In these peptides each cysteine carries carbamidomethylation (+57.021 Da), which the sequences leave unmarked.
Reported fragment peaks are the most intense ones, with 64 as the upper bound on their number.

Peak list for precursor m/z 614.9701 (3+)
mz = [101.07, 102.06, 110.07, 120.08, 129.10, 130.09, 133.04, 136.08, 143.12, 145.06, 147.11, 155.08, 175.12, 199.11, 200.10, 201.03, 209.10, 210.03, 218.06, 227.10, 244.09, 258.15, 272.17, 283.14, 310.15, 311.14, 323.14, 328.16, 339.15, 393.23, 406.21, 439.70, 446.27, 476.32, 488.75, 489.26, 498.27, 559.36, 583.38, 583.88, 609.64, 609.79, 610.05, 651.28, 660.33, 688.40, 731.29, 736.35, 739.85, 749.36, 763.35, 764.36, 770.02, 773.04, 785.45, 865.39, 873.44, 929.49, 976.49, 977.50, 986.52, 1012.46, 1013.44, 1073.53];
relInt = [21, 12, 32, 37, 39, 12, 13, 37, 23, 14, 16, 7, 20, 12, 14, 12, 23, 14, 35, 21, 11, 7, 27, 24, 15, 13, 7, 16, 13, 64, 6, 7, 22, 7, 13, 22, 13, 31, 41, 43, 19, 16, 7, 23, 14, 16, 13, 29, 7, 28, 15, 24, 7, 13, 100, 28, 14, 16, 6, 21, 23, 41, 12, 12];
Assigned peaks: {"y(7)": 785.45, "y(7)++": 393.23, "y(5)": 559.36, "y(17)-H2O++": 749.36, "internal GAPG": 283.14, "y(10)": 986.52, "y(4)": 446.27, "a(1)": 101.07, "y(1)": 175.12, "y(6)": 688.40, "b(4)": 328.16, "b(4)-H2O": 310.15, "b(2)": 200.10, "b(4)-NH3": 311.14, "immonium E": 102.06}
Putative peptide: QAGAPGGSSGSGGSPELSALR, 0.90
Modified residues: none
Molecular formula: C74H123N25O30
Monoisotopic mass: 1841.8868 Da
Precursor mass error: +0.9 ppm
Share of listed intensity explained: 32%
Cleavages seen: 8 of 20
Measured neutral mass: 1841.888 Da
Residues whose order the peaks leave open: Q1-A2, G3-A4, P5-S11, G12-S14, S18-L20

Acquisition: The sample is from Homo sapiens. Recorded for this sample: strain: HEK293T; medium: DMEM with 10% fetal calf serum and 2 mM glutamine; method: Q Exactive, HCD, label-free. Digestion of the proteins employed trypsin. Fragmentation technique: HCD.